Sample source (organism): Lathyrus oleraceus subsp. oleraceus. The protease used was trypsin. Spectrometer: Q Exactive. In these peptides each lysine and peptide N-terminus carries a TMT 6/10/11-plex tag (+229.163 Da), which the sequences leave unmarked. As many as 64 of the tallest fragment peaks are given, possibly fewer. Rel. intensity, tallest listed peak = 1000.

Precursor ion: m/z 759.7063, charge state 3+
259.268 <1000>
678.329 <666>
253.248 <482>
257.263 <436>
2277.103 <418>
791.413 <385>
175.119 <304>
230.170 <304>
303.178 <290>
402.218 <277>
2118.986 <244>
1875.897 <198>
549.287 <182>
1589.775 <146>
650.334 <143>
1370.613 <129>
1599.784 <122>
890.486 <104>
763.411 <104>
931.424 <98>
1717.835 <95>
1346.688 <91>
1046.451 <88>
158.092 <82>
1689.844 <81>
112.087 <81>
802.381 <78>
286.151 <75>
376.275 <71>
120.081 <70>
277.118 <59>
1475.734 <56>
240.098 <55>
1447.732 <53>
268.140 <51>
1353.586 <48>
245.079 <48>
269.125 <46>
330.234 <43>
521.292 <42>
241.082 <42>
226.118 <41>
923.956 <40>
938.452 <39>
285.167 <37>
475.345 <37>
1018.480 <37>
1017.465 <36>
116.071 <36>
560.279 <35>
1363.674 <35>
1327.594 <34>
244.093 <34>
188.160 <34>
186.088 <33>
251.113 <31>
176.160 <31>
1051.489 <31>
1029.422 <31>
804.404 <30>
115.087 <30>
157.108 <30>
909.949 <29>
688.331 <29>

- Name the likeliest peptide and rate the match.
  GDFELVGQRN[+0.9840]ENQQEQR (99%)

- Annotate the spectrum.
  Imm-R-NH3 112.087 | Imm-F 120.081 | y1-H2O 157.108 | y1-NH3 158.092 | y1 175.119 | int(GQ) 186.088 | whole tag 230.170 | int(EN) 244.093 | int(N[+0.9840]E) 245.079 | int(FE) 277.118 | y2-H2O 285.167 | y2-NH3 286.151 | y2 303.178 | b2 402.218 | a3 521.292 | b3 549.287 | y4 560.279 | a4 650.334 | b4 678.329 | y5 688.331 | b5 791.413 | y6 802.381 | b6 890.486 | y7 931.424 | y15^2+ 938.452 | y8-NH3 1029.422 | y8 1046.451 | b10 1346.688 | y11-NH3 1370.613 | a11 1447.732 | b11 1475.734 | b12 1589.775 | y13 1599.784 | a13 1689.844 | b13 1717.835 | y15 1875.897 | precursor 2277.103

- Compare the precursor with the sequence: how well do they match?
  Computed m/z 759.7068, giving -0.6 ppm error.

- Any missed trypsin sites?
  missed=1; after R9.